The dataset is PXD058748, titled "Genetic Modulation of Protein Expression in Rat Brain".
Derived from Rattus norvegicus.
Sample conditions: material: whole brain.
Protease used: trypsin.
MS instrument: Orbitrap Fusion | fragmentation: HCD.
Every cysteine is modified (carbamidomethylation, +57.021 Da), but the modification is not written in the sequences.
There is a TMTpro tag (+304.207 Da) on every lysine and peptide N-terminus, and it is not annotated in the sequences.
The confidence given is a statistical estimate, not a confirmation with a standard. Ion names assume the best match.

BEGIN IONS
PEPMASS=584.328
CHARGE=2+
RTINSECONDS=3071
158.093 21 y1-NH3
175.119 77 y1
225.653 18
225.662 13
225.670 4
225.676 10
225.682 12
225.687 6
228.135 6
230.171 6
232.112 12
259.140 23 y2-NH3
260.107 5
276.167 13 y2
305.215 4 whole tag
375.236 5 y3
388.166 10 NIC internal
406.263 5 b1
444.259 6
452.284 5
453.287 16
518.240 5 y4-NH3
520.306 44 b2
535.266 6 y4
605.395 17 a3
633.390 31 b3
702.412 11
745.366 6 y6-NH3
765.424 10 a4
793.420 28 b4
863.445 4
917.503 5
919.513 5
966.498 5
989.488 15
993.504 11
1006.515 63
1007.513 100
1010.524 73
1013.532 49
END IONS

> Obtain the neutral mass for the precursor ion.
1166.641 Da, from (m/z − 1.00728) × 2.

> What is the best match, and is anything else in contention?
#1 TNICVTR [0.99]

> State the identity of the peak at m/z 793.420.
mz=793.420; ion=b4; description=the first 4 residues (TNIC), charge 1+

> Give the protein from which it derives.
Long-chain specific acyl-CoA dehydrogenase, mitochondrial (Acadl, P15650), residues 339 to 345.